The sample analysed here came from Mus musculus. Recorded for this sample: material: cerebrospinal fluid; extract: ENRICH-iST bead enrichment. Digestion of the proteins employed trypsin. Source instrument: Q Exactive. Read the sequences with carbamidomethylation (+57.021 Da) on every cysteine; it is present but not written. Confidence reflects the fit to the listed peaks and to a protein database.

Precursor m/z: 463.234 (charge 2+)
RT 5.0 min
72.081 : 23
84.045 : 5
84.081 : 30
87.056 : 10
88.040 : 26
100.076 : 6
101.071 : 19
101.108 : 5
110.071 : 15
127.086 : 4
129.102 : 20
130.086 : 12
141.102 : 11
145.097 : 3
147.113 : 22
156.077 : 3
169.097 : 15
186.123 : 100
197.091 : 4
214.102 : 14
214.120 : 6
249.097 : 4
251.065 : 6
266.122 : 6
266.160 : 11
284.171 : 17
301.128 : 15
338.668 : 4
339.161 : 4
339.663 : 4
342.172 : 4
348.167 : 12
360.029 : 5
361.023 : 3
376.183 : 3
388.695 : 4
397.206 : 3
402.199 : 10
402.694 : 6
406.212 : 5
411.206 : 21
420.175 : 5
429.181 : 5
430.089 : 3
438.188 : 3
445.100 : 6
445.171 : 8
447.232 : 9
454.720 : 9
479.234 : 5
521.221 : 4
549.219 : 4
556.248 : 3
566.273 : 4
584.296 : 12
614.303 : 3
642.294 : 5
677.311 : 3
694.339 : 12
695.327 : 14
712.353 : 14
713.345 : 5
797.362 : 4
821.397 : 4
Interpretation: NVQHYHK [99%]
Modified residues: none | Calculated monoisotopic mass: 924.4566 Da | Intensity explained: 64% | Bond coverage: 6 of 6 | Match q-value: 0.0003 | Source protein: Peptidoglycan recognition protein 1 (Pglyrp1, O88593) | Organism: Mus musculus | Neutral mass: 924.453 Da
Annotated peaks:
mz,ion
147.113,y_1
284.171,y_2
447.232,y_3
584.296,y_4
712.353,y_5
406.212,y_6^2+
214.120,b_2
342.172,b_3
479.234,b_4
642.294,b_5
129.102,y_1-H2O
130.086,y_1-NH3
266.160,y_2-H2O
695.327,y_5-NH3
348.167,y_5-NH3^2+
197.091,b_2-NH3
87.056,a_1
186.123,a_2
614.303,a_5
454.720,prec-NH3^2+
266.122,internal QH
301.128,internal HY
438.188,internal HYH
72.081,V immonium
84.045,Q-NH3 immonium
84.081,K-NH3 immonium
101.071,Q immonium
101.108,K immonium
110.071,H immonium